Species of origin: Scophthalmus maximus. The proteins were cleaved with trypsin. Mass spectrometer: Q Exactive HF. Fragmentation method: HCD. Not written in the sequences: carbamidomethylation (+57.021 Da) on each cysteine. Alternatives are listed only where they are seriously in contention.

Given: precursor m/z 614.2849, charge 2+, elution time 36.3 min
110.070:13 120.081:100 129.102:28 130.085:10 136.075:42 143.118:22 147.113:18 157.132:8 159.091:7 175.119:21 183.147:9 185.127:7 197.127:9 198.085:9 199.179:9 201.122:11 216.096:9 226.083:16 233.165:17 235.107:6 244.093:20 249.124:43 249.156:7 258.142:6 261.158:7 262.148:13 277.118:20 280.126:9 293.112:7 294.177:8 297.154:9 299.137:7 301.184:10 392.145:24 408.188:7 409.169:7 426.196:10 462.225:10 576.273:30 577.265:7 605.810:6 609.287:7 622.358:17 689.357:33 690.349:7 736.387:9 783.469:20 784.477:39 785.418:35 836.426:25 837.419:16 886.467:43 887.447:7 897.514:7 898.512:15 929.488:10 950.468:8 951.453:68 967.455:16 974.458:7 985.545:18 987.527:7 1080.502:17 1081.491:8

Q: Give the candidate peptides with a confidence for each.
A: FEDFLNAESR, probability 0.99

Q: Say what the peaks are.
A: 175.119 [y1]; 262.148 [y2]; 462.225 [y4]; 576.273 [y5]; 689.357 [y6]; 836.426 [y7]; 951.453 [y8]; 1080.502 [y9]; 277.118 [b2]; 392.145 [b3]; 280.126 [y5-NH3^2]; 249.124 [a2]; 120.081 [imm(F)]

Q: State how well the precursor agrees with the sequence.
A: Calculated m/z 614.2857 implies an error of -1.2 ppm.

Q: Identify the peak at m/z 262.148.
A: The peak at m/z 262.148 is assigned to y2, which represents the last 2 residues (SR), charge 1+.